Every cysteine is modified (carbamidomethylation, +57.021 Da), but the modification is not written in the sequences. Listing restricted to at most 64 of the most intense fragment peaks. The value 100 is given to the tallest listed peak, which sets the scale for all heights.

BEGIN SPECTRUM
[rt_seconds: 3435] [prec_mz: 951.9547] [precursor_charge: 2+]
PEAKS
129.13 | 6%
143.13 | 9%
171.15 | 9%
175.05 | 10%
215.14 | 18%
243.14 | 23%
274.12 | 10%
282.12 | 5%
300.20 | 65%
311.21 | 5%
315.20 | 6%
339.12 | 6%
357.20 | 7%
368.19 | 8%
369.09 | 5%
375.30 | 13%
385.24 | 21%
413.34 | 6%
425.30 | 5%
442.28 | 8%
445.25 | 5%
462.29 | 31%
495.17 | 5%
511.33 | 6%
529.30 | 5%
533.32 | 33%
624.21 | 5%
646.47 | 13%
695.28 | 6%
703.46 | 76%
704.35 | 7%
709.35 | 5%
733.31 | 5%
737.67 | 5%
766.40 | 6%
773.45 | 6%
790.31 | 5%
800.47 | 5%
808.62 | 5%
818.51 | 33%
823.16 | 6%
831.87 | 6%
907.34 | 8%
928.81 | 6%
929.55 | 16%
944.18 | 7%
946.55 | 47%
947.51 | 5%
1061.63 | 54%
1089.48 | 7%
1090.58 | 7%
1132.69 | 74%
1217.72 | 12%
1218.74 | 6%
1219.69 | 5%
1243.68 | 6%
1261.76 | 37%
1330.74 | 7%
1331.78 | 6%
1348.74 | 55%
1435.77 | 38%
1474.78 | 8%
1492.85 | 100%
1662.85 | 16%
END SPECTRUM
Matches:
- KLSEDLQCYATSNAFR	fairly confident
Formula: C81H127N23O28S
Order not fixed by the main ion series: K1-D5, T11-F15
Fragment matches: y1 (175.05) | b3-H2O (311.21) | y3-H2O (375.30) | b11-H2O++ (646.47) | y6 (695.28) | y7 (766.40) | y8 (929.55) | y9 (1089.48) | y10 (1217.72) | y10 M+1 (1218.74) | y11 (1330.74) | y11 M+1 (1331.78) | b13-H2O (1492.85)

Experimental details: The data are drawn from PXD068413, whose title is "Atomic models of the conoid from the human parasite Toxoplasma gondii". Species: Toxoplasma gondii. Proteins were digested with trypsin. Instrument for these spectra: Orbitrap Eclipse. Expect fragment mass errors of up to 0.5 m/z.